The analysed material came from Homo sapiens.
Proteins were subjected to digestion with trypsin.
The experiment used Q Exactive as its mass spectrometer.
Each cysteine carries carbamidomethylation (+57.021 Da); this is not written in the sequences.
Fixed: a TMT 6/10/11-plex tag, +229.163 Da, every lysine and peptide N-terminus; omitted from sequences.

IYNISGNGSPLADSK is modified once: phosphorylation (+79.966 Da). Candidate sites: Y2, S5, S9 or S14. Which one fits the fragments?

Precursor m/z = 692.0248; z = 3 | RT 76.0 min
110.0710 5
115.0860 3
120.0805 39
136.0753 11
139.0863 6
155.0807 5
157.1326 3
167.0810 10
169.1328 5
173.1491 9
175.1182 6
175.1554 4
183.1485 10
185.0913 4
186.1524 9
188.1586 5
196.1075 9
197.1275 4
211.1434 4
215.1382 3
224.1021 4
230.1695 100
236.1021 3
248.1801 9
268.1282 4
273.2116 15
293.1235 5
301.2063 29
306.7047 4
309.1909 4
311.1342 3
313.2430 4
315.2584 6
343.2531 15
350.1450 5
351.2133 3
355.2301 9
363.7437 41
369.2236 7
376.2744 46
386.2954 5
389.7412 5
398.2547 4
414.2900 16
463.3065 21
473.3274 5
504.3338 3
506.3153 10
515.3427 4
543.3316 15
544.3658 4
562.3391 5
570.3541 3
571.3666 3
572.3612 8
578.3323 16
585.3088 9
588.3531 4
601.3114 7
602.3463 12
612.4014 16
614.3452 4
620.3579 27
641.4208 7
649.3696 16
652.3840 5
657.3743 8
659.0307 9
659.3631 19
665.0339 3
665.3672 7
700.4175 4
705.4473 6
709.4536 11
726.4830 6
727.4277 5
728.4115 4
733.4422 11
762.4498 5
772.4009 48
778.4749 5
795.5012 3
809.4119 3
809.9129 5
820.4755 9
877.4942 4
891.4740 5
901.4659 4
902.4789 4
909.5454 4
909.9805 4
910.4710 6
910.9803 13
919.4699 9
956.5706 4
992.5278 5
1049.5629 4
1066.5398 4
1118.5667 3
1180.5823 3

The modification resides on S9; written in full, IYNISGNGS[+79.9663]PLADSK. A fit to b5 at 820.4755 and b6 at 877.4942 is obtained with S9 and not with S5. On the basis of y2 at 463.3065, y3 at 578.3323 and y4 at 649.3696, the site that fits is S9, not S14. Fits S9, not Y2: b2 at 506.3153, b3 at 620.3579 and b4 at 733.4422.

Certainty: 99%
Identified fragments:
136.0753,immonium Y
230.1695,cleaved tag
315.2584,a1
343.2531,b1
376.2744,y1
463.3065,y2
506.3153,b2
578.3323,y3
602.3463,b3-H2O
620.3579,b3
649.3696,y4
659.3631,precursor-H3PO4 3+
705.4473,a4
733.4422,b4
762.4498,y5
820.4755,b5
877.4942,b6
Likely interfering peptide: ALENDFFNS[+79.9663]PPRK/3 at m/z 691.69, with b2 414.2900, b3 543.3316, b4 657.3743, y4 726.4830, b5 772.4009, b6 919.4699, b7 1066.5398, b8 1180.5823